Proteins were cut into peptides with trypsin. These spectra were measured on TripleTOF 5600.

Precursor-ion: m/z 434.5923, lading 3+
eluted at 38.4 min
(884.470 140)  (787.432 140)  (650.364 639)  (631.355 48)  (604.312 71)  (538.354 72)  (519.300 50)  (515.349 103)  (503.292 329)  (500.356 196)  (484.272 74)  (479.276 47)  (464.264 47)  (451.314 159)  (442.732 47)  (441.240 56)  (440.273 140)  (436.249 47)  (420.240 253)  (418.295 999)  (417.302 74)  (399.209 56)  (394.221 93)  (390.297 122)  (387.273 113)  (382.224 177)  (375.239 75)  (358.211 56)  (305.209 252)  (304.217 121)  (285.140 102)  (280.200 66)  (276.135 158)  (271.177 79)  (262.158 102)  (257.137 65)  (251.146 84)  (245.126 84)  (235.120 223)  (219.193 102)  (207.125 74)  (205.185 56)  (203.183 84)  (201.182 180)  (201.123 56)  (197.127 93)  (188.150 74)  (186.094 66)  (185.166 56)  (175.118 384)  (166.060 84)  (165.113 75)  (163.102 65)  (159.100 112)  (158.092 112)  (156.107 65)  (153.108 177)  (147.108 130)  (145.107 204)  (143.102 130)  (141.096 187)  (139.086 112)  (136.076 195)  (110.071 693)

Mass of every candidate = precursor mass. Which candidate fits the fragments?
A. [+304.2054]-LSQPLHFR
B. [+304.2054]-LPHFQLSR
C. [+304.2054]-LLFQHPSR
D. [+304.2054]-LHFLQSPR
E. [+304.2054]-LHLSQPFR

(B)
How many b and y ions match? 4 for A, 11 for B, 4 for C, 4 for D and 4 for E.

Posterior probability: 0.99
Peaks accounted for:
y1 175.12
y3 375.24
y4 503.29
y5 650.36
y6 787.43
y6(2+) 394.22
y7 884.47
y7(2+) 442.73
b1 418.30
b2 515.35
b5(2+) 464.26
y1-NH3 158.09
y2-NH3 245.13
y3-NH3 358.21
a1 390.30
int(LS) 201.12
int(PH-CO) 207.13
int(PH) 235.12
int(FQ) 276.14
imm. H 110.07